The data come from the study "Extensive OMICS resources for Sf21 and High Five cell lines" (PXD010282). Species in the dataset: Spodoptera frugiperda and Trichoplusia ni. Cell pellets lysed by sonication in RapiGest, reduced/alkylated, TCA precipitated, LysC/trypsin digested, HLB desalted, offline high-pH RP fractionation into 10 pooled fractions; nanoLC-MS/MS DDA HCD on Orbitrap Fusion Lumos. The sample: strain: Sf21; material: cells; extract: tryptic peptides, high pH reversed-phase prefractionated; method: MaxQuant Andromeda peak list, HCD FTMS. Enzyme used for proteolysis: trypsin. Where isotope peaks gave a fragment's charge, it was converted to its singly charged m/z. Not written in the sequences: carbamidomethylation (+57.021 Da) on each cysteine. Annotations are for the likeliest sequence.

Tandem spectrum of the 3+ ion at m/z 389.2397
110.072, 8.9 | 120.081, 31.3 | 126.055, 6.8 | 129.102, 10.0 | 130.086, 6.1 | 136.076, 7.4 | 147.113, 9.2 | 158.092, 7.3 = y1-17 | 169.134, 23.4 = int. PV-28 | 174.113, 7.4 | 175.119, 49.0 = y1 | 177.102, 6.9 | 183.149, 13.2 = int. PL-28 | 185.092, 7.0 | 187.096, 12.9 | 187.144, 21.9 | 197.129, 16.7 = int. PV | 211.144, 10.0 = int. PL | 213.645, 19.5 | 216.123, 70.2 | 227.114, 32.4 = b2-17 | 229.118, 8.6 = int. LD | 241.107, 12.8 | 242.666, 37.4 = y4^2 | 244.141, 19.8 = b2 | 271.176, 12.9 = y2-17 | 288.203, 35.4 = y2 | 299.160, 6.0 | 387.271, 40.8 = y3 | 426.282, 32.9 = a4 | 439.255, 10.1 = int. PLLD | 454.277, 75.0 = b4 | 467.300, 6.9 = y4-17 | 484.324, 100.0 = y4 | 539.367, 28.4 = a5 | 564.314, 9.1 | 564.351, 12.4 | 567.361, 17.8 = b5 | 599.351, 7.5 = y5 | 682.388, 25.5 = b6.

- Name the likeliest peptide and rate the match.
  - SRPLLDPVLR (near certain)

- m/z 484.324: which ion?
  The m/z 484.324 peak is y4, meaning the last 4 residues (PVLR), charge 1+.

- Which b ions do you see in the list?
  b2, b4, b5 and b6.

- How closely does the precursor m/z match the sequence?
  m/z (calc) = 389.2399; error = -0.5 ppm.

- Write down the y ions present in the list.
  y1, y2, y3, y4 and y5.